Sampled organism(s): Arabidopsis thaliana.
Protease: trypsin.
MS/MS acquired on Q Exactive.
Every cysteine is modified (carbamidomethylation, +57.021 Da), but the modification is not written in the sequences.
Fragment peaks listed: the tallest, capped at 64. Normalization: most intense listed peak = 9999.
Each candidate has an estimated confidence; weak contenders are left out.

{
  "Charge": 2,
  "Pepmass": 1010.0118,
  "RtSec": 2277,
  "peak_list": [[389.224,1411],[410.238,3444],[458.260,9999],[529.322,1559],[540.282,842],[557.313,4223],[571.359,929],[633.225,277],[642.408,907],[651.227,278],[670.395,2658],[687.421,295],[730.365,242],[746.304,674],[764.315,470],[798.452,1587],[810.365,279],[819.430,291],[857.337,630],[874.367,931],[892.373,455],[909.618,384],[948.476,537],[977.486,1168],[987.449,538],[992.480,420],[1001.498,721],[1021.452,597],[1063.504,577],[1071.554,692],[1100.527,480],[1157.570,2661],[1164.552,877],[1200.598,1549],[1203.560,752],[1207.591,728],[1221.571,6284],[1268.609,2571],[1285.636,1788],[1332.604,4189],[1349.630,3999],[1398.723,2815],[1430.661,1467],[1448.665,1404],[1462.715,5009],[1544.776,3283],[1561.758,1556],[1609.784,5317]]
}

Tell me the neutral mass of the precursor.
Multiplying (m/z − 1.00728) by 2 gives a neutral mass of 2018.009 Da.

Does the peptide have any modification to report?
Yes. Reportable: oxidation on M12.

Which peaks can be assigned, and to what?
458.260 = y4, 1221.571 = y11, 1609.784 = y14, 1462.715 = y13, 557.313 = b5, 1332.604 = y12-NH3, 1349.630 = y12, 410.238 = b4, 1398.723 = y13-CH4SO, 1157.570 = y11-CH4SO, 670.395 = b6, 1285.636 = y12-CH4SO, 798.452 = b7, 1561.758 = b14, 1200.598 = b11, 1430.661 = b13-H2O, 1448.665 = b13, 1164.552 = y10, 540.282 = b5-NH3, 1203.560 = y11-H2O, 1001.498 = precursor-NH3++, 1071.554 = b10, 1063.504 = y9, 948.476 = y8, 819.430 = y7

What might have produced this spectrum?
PALQFIQGTDEM(ox)TIPDVK
Reliability: 99%

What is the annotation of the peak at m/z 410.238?
What appears at m/z 410.238 is b4, namely the first 4 residues (PALQ), charge 1+.

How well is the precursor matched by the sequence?
theoretical_mz=1010.0088; error=+3.0 ppm.

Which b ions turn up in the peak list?
b4, b5, b6, b7, b10, b11, b13 and b14.